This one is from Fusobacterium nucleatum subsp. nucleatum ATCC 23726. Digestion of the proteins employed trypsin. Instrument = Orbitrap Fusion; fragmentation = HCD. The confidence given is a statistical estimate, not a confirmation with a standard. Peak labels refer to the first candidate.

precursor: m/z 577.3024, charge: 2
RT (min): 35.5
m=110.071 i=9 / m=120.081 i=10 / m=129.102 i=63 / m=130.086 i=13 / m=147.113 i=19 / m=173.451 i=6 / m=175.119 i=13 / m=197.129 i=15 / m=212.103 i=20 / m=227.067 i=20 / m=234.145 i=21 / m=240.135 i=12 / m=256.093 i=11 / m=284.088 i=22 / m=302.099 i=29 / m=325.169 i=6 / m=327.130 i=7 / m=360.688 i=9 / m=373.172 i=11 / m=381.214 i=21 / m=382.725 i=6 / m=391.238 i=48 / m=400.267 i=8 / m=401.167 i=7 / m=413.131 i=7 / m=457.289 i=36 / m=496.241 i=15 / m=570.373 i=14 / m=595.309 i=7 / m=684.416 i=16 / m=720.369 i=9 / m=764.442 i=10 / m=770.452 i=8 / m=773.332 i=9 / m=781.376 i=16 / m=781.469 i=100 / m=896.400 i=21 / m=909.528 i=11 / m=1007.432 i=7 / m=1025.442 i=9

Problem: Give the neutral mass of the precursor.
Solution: The calculation (m/z − 1.00728) × 2 returns 1152.590 Da.

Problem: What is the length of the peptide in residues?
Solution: It contains 11 residues.

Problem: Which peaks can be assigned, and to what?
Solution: y7+ at 781.469; y7++ at 391.238; y4+ at 457.289; b3+ at 302.099; b3-H2O+ at 284.088; b2-H2O+ at 227.067; internal PN at 212.103; y6+ at 684.416; y5+ at 570.373; y1+ at 175.119; y9+ at 909.528; y7-NH3+ at 764.442; y3+ at 400.267; y7-NH3++ at 382.725

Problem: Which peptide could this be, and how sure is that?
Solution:
1. EDGAPNIGPKR (high)

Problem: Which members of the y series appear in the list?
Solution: y1, y3, y4, y5, y6, y7 and y9.

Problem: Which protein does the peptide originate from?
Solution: Pyridoxamine 5'-phosphate oxidase family protein (pdxH2, D5RCF9), residues 33 to 43.

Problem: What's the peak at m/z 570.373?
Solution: The ion at m/z 570.373 is y5+, corresponding to the last 5 residues (IGPKR), charge 1+.

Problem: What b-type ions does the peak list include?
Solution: b3.